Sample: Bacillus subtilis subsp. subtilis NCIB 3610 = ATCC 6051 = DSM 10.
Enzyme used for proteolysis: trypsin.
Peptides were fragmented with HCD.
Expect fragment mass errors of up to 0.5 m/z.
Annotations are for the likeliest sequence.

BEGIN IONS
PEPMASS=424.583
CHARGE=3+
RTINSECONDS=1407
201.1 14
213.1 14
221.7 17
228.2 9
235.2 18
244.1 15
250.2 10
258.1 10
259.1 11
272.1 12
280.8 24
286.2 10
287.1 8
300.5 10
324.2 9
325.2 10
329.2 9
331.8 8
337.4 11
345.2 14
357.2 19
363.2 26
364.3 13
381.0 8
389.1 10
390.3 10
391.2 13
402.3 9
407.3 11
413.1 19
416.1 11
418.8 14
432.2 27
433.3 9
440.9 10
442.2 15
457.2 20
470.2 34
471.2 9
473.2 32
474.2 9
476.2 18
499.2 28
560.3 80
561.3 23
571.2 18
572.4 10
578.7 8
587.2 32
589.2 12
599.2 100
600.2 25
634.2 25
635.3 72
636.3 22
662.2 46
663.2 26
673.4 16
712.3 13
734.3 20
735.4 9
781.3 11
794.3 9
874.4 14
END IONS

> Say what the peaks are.
228.2 = b2, 280.8 = y5(2+), 337.4 = y6(2+), 357.2 = b3 or b6(2+), 470.2 = b4, 471.2 = b4 13C, 473.2 = y4, 474.2 = y4 13C, 560.3 = y5, 561.3 = y5 13C, 599.2 = b5, 600.2 = b5 13C, 673.4 = y6, 712.3 = b6, 781.3 = b7-H2O

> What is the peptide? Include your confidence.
{"AREIEISGIRK": 0.90}

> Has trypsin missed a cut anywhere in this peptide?
After R2 and R10; 2 in total.

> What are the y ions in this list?
y4, y5 and y6.